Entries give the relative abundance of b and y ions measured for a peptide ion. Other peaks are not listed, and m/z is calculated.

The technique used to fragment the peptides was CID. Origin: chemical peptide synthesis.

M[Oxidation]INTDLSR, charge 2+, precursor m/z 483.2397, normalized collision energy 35
175.119	20	y1+
261.127	230	b2+
262.151	150	y2+
375.170	210	b3+
476.217	30	b4+
490.262	80	y4+
591.244	280	b5+
704.328	30	b6+
705.353	999	y6+
791.360	10	b7+
818.437	40	y7+

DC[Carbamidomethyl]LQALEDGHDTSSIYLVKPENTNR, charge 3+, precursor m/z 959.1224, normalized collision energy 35
276.065	20	b2+
365.678	20	y6++
389.149	50	b3+
390.210	20	y3+
429.725	60	y7++
479.259	30	y8++
504.252	90	y4+
517.208	40	b4+
535.801	40	y9++
570.243	30	b10++
588.245	120	b5+
617.333	70	y10++
633.295	20	y5+
673.875	30	y11++
678.280	20	b12++
701.329	90	b6+
717.391	30	y12++
721.796	20	b13++
730.348	999	y6+
760.907	30	y13++
765.312	40	b14++
811.431	120	y14++
821.854	50	b15++
830.371	160	b7+
858.443	490	y7+
868.944	140	y15++
903.386	120	b16++
937.474	200	y16++
945.398	40	b8+
965.984	150	y17++
1002.420	20	b9+
1009.462	50	b18++
1023.498	450	y18++
1070.595	130	y9+
1073.510	40	b19++
1088.019	609	y19++
1122.036	20	b20++
1139.479	50	b10+
1144.561	609	y20++
1180.080	719	y21++
1186.557	20	b21++
1233.659	120	y10+
1244.109	180	y22++
1254.505	40	b11+
1300.651	90	y23++
1346.743	20	y11+
1351.124	30	b24++
1355.553	20	b12+
1380.667	20	y24++
1433.775	10	y12+
1442.585	10	b13+
1520.807	10	y13+
1529.617	20	b14+
1621.854	30	y14+
1642.701	20	b15+
1805.765	30	b16+
1918.849	30	b17+

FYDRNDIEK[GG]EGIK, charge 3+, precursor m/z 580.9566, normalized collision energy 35
223.634	20	y4++
260.197	30	y2+
291.637	10	b4++
311.139	60	b2+
317.218	80	y3+
344.703	60	y5++
348.659	20	b5++
406.172	220	b6++
409.224	60	y6++
426.166	40	b3+
446.261	200	y4+
462.714	140	b7++
465.766	330	y7++
523.280	60	y8++
527.235	100	b8++
580.301	10	y9++
648.304	80	b9++
658.352	130	y10++
688.399	390	y5+
696.310	30	b5+
712.826	120	b10++
715.865	999	y11++
741.336	110	b11++
797.397	220	y12++
797.878	370	b12++
811.337	310	b6+
817.441	559	y6+
924.421	110	b7+
930.525	50	y7+
1053.464	80	b8+

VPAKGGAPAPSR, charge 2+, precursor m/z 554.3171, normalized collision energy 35
175.119	20	y1+
197.128	50	b2+
268.166	70	b3+
359.204	60	y3+
396.261	170	b4+
420.738	310	y9++
430.241	30	y4+
453.282	60	b5+
456.257	100	y10++
504.783	999	y11++
510.303	50	b6+
527.294	400	y5+
581.341	170	b7+
598.331	50	y6+
655.352	160	y7+
712.374	829	y8+
749.430	40	b9+
840.469	110	y9+
911.506	160	y10+
933.515	30	b11+
1008.559	20	y11+

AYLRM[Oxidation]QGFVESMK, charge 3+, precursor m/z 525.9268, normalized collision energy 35
235.108	90	b2+
348.192	20	b3+
365.185	20	y3+
370.686	20	y6++
390.197	40	b6++
418.708	60	b7++
463.226	10	y8++
492.242	120	b8++
494.228	80	y4+
541.776	20	b9++
593.296	150	y5+
606.298	30	b10++
614.794	130	y10++
651.328	10	b5+
671.336	999	y11++
740.365	70	y6+
752.868	60	y12++
797.386	50	y7+
836.408	20	b7+

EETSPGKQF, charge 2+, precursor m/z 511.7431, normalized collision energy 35
166.086	100	y1+
259.092	50	b2+
288.661	30	y5++
294.145	110	y2+
332.177	30	y6++
360.140	20	b3+
365.174	20	b7++
382.701	130	y7++
422.240	30	y3+
429.204	450	b8++
447.172	90	b4+
479.261	80	y4+
576.314	999	y5+
663.346	120	y6+
729.341	80	b7+
764.394	140	y7+
857.400	80	b8+